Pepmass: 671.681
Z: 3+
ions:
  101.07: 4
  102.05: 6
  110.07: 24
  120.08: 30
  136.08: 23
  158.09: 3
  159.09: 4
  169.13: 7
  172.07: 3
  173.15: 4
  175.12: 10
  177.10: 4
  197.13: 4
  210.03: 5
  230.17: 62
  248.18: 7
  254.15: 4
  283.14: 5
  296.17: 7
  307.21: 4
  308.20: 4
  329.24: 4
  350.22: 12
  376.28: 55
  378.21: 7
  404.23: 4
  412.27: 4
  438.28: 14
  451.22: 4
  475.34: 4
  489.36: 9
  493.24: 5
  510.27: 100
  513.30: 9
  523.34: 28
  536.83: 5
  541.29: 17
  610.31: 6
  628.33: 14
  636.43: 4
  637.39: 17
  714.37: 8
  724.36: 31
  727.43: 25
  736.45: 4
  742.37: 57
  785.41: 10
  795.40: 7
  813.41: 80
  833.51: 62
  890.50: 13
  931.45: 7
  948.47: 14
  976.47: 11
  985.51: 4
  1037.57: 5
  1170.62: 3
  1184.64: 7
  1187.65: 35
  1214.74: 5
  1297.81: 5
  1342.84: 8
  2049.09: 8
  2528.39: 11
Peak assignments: 376.28 is y1 | 523.34 is y2 | 727.43 is y4 | 890.50 is y5 | 1037.57 is y6 | 404.23 is b2 | 541.29 is b3 | 628.33 is b4 | 742.37 is b5 | 813.41 is b6 | 976.47 is b7 | 610.31 is b4-18 | 724.36 is b5-18 | 795.40 is b6-18 | 513.30 is a3 | 714.37 is a5 | 785.41 is a6 | 948.47 is a7 | 110.07 is imm(H) | 120.08 is imm(F) | 136.08 is imm(Y) | 230.17 is intact tag
First choice: [TMT6plex]-SSHSNAYFYGFFK[TMT6plex] - almost certain
Modified residues: a TMT 6/10/11-plex tag on the N-terminus and a TMT 6/10/11-plex tag on K13
Theoretical neutral mass: 2012.0198 Da
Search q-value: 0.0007
Organism: Homo sapiens
Measured neutral mass: 2012.021 Da
Order not shown by the fragments: S1-S2, G10-F11

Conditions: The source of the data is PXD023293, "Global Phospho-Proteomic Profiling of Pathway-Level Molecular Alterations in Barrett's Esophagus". Derived from Homo sapiens. Recorded for this sample: material: esophageal biopsy; multiplexed: Barrett's esophagus, paired adjacent normal and non-Barrett's control biopsies. The enzyme used for digestion was trypsin. For these measurements the instrument was Q Exactive HF-X. These are deconvoluted peaks, so an ion of higher charge, the precursor included, can appear at its 1+ m/z.